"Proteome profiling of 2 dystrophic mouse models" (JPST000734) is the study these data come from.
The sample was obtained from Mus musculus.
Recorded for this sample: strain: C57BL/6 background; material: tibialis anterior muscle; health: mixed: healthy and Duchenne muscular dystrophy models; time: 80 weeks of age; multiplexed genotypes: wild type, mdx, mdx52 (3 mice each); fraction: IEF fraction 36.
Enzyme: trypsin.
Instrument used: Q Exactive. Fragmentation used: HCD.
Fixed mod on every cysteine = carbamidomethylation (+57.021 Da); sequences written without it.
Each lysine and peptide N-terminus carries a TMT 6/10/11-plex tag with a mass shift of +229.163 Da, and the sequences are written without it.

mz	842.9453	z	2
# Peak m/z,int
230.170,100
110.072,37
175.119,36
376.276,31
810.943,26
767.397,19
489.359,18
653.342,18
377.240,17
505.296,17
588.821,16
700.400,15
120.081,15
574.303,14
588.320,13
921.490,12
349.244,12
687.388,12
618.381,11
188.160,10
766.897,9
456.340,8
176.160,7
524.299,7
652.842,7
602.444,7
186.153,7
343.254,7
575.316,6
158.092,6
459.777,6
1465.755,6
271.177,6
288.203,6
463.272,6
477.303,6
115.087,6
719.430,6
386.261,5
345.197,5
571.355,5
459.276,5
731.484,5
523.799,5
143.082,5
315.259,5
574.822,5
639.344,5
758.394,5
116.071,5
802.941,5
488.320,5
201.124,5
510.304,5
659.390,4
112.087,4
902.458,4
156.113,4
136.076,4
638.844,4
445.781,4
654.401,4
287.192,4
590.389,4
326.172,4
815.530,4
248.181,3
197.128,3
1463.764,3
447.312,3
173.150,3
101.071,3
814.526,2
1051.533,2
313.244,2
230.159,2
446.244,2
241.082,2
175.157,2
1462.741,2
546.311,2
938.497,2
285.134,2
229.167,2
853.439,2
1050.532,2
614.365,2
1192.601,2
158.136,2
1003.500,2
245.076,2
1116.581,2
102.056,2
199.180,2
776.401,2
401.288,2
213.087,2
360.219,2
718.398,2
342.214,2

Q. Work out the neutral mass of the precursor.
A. Result 1683.876 Da; calc: (m/z − 1.00728) × 2.

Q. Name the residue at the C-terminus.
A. Arginine, i.e. R.

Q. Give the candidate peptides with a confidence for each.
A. FQLTSDEM(+15.99)SLLR (prob. 99%)

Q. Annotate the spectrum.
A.
mz,ion
175.12,y1 +R
288.20,y2 +L
401.29,y3 +L
488.32,y4 +S
377.24,b1 +F
505.30,b2 +Q
618.38,b3 +L
719.43,b4 +T
921.49,b6 +SD
1050.53,b7 +E
158.09,y1-NH3
271.18,y2-NH3
571.36,y5-CH4SO
700.40,y6-CH4SO
902.46,y8-CH4SO
1003.50,y9-CH4SO
349.24,a1
477.30,a2
590.39,a3
810.94,p-CH4SO²⁺
101.07,Imm-Q
102.06,Imm-E
112.09,Imm-R-NH3
120.08,Imm-F
230.17,whole tag
1051.53,b7+i